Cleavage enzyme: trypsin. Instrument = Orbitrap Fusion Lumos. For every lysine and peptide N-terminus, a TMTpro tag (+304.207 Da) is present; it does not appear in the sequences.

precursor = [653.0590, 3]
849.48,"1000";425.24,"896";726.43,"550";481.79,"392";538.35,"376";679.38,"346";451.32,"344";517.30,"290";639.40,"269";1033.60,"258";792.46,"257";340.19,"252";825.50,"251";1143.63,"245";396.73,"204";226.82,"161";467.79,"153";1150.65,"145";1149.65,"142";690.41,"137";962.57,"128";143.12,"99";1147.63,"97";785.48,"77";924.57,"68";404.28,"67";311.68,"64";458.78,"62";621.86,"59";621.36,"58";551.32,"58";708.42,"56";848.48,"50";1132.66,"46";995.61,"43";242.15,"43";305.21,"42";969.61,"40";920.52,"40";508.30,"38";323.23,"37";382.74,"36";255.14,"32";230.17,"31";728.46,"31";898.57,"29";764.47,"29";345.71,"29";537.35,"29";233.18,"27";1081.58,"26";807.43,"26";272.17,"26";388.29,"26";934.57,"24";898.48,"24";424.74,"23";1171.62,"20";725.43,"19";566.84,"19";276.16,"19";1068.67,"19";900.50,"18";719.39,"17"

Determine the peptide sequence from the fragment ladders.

For precursor m/z 653.0590 and charge 3+: neutral mass 1956.155 Da.

y ions: C-terminus first, starting mass water plus a proton (19.018):
y1 451.32: +432.30 = K(+304.21)
y2 538.35: +87.03 = S
y3 639.40: +101.05 = T
y4 726.43: +87.03 = S
y5 825.50: +99.07 = V
y6 924.57: +99.07 = V
y7 995.61: +71.04 = A
Step from the final y ion to the whole peptide (MH+): 961.55 = a gap that this step does not resolve

From a start of one proton (1.007), the b ions read from the N-terminal end:
b1 404.28: +403.27 = V with the terminal +304.21
b2 551.32: +147.04 = M(+15.99)
b 679.38: +128.06 = tentatively Q, or A + G, order unknown
b 792.46: +113.08 = L/I
b 849.48: +57.02 = G
b 962.57: +113.09 = L/I
b 1033.60: +71.03 = A
b 1132.66: +99.06 = V

Combined: VM(ox)[128.06]LGLAVVSTSK. These steps give only the mass of each gap. Read L as L or I.

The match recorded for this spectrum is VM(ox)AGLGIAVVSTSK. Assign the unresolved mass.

Gap 128.06 -> AG (128.059)
Whole peptide: calculated 1956.157 Da, measured 1956.155.

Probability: 0.99
Annotated peaks: b6 = 849.48, y4 = 726.43, y2 = 538.35, b4 = 679.38, y1 = 451.32, y3 = 639.40, b8 = 1033.60, b5 = 792.46, y5 = 825.50, b7 = 962.57, b6-CH4SO = 785.48, y6 = 924.57, b1 = 404.28, b2 = 551.32, y4-H2O = 708.42, b9 = 1132.66, y7 = 995.61, internal AGL = 242.15, intact tag = 305.21, b8-CH4SO = 969.61, b5-CH4SO = 728.46, b7-CH4SO = 898.57, a5 = 764.47, a7 = 934.57, b9-CH4SO = 1068.67